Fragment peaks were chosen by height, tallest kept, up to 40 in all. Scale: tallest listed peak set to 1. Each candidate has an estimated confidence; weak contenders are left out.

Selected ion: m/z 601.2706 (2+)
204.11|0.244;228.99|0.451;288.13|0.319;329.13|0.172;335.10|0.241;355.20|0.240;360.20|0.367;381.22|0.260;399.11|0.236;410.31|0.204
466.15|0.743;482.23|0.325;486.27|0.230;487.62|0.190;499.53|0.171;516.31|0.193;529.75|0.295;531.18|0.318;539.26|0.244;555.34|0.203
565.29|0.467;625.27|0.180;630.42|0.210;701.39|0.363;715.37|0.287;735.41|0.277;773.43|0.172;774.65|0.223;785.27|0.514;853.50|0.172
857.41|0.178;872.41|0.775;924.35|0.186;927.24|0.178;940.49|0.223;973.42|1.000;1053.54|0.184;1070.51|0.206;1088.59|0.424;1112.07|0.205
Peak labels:
y2 +GK 204.11
y3 +M 335.10
y4 +F 482.23
y5 +E[Methyl] 625.27
y6 +C[Carbamidomethyl] 785.27
y7 +S 872.41
y8 +T 973.42
y9 +D 1088.59
b2 +ID 228.99
y9-H2O 1070.51
b4-H2O 399.11
Match: IDTSC[Carbamidomethyl]E[Methyl]FMGK [90%]
Elemental formula: C50H80N12O18S2
Theoretical neutral mass: 1200.5155 Da
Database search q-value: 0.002
Protein: Isopentenyl-diphosphate delta-isomerase (Type II), putative (CGC20_14125, A0A3Q8IQB4)
Position in protein: 58-67
Taxon: Leishmania donovani
Order not fixed by the main ion series: G9-K10

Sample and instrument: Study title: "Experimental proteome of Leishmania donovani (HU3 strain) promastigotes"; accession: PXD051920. The specimen is from Leishmania donovani. Conditions of this sample: strain: HU3; material: promastigote cells; time: mid-logarithmic growth phase; medium: RPMI with 10% fetal bovine serum and hemin. The enzyme used for digestion was trypsin. The experiment used LTQ Orbitrap Velos as its mass spectrometer. Fragment m/z values are accurate only to about 0.5.